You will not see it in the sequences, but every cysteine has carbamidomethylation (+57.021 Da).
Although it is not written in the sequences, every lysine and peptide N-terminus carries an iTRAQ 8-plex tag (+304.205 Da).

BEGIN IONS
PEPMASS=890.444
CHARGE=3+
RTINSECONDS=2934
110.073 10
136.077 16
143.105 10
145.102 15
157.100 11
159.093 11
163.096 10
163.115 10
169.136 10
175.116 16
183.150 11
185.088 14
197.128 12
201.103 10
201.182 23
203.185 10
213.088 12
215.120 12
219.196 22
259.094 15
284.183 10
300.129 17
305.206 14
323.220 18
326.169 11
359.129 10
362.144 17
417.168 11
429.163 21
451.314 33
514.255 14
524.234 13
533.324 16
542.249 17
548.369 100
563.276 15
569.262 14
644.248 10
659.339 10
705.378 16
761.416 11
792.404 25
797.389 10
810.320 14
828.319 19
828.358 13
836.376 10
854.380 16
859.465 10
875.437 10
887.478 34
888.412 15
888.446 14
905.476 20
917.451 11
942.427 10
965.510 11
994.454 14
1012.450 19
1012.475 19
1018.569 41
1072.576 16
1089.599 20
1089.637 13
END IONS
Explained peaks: b7 = 1018.569; b6-H2O = 887.478; b5 = 792.404; b6 = 905.476; internal VM[+15.9949]D = 362.144; y1 = 175.116; b2 = 533.324; b4 = 705.378; y10 = 1072.576; y5 = 563.276; y8 = 888.446; internal EGTE = 417.168; internal PVE = 326.169
Candidate sequences: {"IDGDSIIVM[+15.9949]DAFALPVEGTETR": "very likely, 90%"}
Chemical formula: C109[13C]7H189N28[15N]O40S; Share of listed intensity explained: 24%; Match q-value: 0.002; Measured neutral mass: 2668.310 Da; Order not shown by the fragments: I1-D2, G3-D4, V8-F12, A13-L14, P15-E17, G18-T21

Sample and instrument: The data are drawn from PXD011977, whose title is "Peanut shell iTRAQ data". Organism: Arachis hypogaea. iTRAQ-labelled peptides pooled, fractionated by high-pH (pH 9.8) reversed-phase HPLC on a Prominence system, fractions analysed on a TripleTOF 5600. The sample: run type: fraction series; material: shell; extract: high-pH reversed-phase peptide fraction; itraq channels: mixed treatment conditions. enzyme=trypsin. The instrument in this experiment was TripleTOF 5600.